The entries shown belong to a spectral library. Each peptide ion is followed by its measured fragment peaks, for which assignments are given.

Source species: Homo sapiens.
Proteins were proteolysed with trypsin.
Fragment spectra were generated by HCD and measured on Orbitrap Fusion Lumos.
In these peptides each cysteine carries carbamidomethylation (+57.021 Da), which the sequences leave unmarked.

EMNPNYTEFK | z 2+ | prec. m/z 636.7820
120.081 29 immonium F
129.102 25 y1-H2O+
130.086 18 y1-NH3+
136.076 19 immonium Y
147.113 32 y1+
166.086 13
167.082 70
175.119 30
184.108 7 internal NP-CO
185.092 58
185.165 9
187.144 9
191.118 8
195.077 24
212.103 56 internal NP
215.085 22
215.139 7
226.119 7
231.098 6 internal TE
233.096 65 a2+
243.080 22 b2-H2O+
247.110 6
261.091 21 b2+
276.170 6 y2-H2O+
278.114 7 internal NY
283.140 6
294.182 45 y2+
312.102 8
357.123 19 b3-H2O+
375.167 16 internal PNY
405.214 16 y3-H2O+
423.225 15 y3+
441.199 6
449.720 26 y7++
458.204 10
475.232 7
476.218 9
489.714 14
490.209 10
524.271 37 y4+
552.241 7
560.280 15
569.262 9
587.249 11
605.259 18 internal PNYTE
627.323 9
659.346 8
678.366 9
687.334 34 y5+
741.400 11
752.326 10 internal PNYTEF
784.356 9 y6-NH3+
801.377 40 y6+
804.359 8
811.387 9
847.446 9
880.419 8 y7-H2O+
881.410 8 y7-NH3+
898.430 100 y7+
966.508 7
1012.474 22 y8+
1027.458 22
1032.526 14
1069.536 7
Probability correct: 99%

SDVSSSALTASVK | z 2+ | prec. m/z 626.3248
129.103 12 y1-H2O+
131.082 9
136.076 22
147.113 15 y1+
157.061 32
157.239 7
159.113 11 internal VS-CO
173.091 11 internal TA
175.071 33 a2+
175.119 16
184.835 7
185.163 8
187.108 42 internal VS
198.301 8
201.086 10
203.066 79 b2+
209.103 15
215.139 8 internal LT
229.129 8
246.156 16
246.181 8 y2+
256.128 14
257.126 7
284.123 8 b3-H2O+
295.180 8
302.135 34 b3+
315.130 8
320.386 8
333.213 27 y3+
353.146 8
355.199 8
361.663 14
367.199 12
371.161 13
389.167 9 b4+
404.253 25 y4+
474.768 9
503.259 9
505.299 38 y5+
533.250 9
560.281 52
582.292 12
601.301 10
618.381 26 y6+
649.751 8
659.341 15
689.423 23 y7+
759.421 14 y8-NH3+
776.452 26 y8+
828.472 20
863.483 60 y9+
896.048 8
932.508 15 y10-H2O+
933.494 10 y10-NH3+
950.516 100 y10+
1049.578 12 y11+
Probability correct: 99%